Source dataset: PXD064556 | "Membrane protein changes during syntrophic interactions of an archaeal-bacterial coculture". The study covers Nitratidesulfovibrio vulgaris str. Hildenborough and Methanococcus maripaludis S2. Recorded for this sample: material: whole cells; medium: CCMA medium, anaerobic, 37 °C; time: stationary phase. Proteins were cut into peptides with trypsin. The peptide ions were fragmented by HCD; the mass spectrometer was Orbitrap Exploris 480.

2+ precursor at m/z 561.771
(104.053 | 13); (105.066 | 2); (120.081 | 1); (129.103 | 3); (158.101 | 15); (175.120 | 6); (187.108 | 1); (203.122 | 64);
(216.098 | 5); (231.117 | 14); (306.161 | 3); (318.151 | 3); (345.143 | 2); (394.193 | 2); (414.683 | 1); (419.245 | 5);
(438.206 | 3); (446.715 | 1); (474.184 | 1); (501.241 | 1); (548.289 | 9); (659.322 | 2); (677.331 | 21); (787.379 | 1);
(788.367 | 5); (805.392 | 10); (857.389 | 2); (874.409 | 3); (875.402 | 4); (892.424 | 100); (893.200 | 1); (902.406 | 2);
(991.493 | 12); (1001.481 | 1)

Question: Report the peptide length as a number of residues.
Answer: 9 amino acid residues.

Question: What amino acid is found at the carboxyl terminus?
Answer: Arginine, symbol R.

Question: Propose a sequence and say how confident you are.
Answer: MVSQEELMR (prob. 0.99)

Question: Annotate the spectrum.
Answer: M immonium = 104.053, y1 = 175.120, internal-VS = 187.108, a2 = 203.122, internal-SQ = 216.098, b2 = 231.117, y2 = 306.161, b3 = 318.151, internal-SQE = 345.143, y6-H2O++ = 394.193, y3 = 419.245, y7-NH3++ = 438.206, y7++ = 446.715, internal-SQEE = 474.184, y4 = 548.289, y5-H2O = 659.322, y5 = 677.331, y6-H2O = 787.379, y6-NH3 = 788.367, y6 = 805.392, y7-H2O = 874.409, y7-NH3 = 875.402, y7 = 892.424, y8 = 991.493